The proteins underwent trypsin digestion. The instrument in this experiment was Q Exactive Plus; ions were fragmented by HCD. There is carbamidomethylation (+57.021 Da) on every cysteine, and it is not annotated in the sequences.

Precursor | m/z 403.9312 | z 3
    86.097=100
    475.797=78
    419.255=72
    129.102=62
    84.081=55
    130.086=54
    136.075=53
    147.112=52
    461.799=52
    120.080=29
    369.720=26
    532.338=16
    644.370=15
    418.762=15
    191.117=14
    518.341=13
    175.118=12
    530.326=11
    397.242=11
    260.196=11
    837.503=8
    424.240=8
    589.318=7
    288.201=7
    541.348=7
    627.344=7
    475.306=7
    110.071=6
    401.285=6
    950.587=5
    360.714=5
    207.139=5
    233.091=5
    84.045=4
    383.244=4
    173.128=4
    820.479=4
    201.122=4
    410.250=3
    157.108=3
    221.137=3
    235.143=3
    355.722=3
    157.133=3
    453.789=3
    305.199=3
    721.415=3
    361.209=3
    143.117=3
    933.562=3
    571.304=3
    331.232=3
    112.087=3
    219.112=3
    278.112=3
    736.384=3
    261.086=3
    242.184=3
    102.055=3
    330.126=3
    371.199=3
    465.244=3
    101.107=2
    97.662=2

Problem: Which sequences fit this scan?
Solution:
* RRQPVTVLLK (confidence 0.99)

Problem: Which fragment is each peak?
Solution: 147.11 y1; 260.20 y2; 157.11 b2++; 221.14 b3++; 369.72 b6++; 837.50 b7; 419.26 b7++; 950.59 b8; 475.80 b8++; 532.34 b9++; 129.10 y1-H2O; 130.09 y1-NH3; 242.18 y2-H2O; 518.34 y9-H2O++; 424.24 b3-NH3; 721.42 b6-NH3; 360.71 b6-H2O++; 361.21 b6-NH3++; 820.48 b7-NH3; 410.25 b7-H2O++; 933.56 b8-NH3; 173.13 internal-VT-CO; 201.12 internal-VT; 397.24 internal-PVTV; 84.05 imm. Q-NH3; 84.08 imm. K-NH3; 86.10 imm. L/I; 101.11 imm. K; 112.09 imm. R-NH3

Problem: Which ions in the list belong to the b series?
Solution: b2, b3, b6, b7, b8 and b9.

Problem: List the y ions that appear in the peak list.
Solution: y1 and y2.

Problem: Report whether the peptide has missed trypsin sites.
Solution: Missed after R1 and R2; count 2.

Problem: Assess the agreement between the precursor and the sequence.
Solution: Theoretical m/z = 403.9312, thus error = 0.0 ppm.